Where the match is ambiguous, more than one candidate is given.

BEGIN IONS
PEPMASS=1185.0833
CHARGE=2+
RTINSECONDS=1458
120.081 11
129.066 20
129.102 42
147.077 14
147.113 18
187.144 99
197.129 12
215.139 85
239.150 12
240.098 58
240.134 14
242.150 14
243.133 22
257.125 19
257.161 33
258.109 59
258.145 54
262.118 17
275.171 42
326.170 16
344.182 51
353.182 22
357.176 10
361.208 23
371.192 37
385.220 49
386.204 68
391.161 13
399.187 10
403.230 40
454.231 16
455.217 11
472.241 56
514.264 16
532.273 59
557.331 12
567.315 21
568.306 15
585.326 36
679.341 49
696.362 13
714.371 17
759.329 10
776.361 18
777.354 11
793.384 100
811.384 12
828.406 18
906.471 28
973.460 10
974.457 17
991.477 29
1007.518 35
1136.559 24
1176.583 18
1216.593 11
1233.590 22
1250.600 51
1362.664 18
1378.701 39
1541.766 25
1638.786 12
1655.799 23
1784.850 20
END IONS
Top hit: TLEQLENYKNETINFEQQK (near certain)
Modifications: none; Molecular formula: C103H161N27O37; Monoisotopic mass: 2368.1547 Da; Bond coverage: 17 of 18; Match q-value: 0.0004; Measured neutral mass: 2368.152 Da
Fragment annotation:
* 147.113 = y1
* 275.171 = y2
* 403.230 = y3
* 532.273 = y4
* 679.341 = y5
* 793.384 = y6
* 906.471 = y7
* 1007.518 = y8
* 1136.559 = y9
* 1250.600 = y10
* 1378.701 = y11
* 1541.766 = y12
* 1655.799 = y13
* 1784.850 = y14
* 215.139 = b2
* 344.182 = b3
* 472.241 = b4
* 585.326 = b5
* 714.371 = b6
* 828.406 = b7
* 991.477 = b8
* 1362.664 = b11
* 129.102 = y1-H2O
* 257.161 = y2-H2O
* 258.145 = y2-NH3
* 385.220 = y3-H2O
* 386.204 = y3-NH3
* 514.264 = y4-H2O
* 776.361 = y6-NH3
* 1638.786 = y13-NH3
* 197.129 = b2-H2O
* 326.170 = b3-H2O
* 454.231 = b4-H2O
* 455.217 = b4-NH3
* 567.315 = b5-H2O
* 568.306 = b5-NH3
* 696.362 = b6-H2O
* 811.384 = b7-NH3
* 973.460 = b8-H2O
* 974.457 = b8-NH3
* 1216.593 = b10-NH3
* 187.144 = a2
* 557.331 = a5
* 1176.583 = precursor-NH3^2
* 240.098 = internal-EQ-H2O
* 242.150 = internal-QL
* 243.133 = internal-LE
* 257.125 = internal-QQ
* 258.109 = internal-EQ
* 262.118 = internal-NF
* 353.182 = internal-LEQ-H2O
* 357.176 = internal-LEN
* 371.192 = internal-LEQ
* 391.161 = internal-NFE
* 120.081 = imm. F

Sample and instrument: The proteins were cleaved with trypsin. Mass spectrometer used: Q Exactive.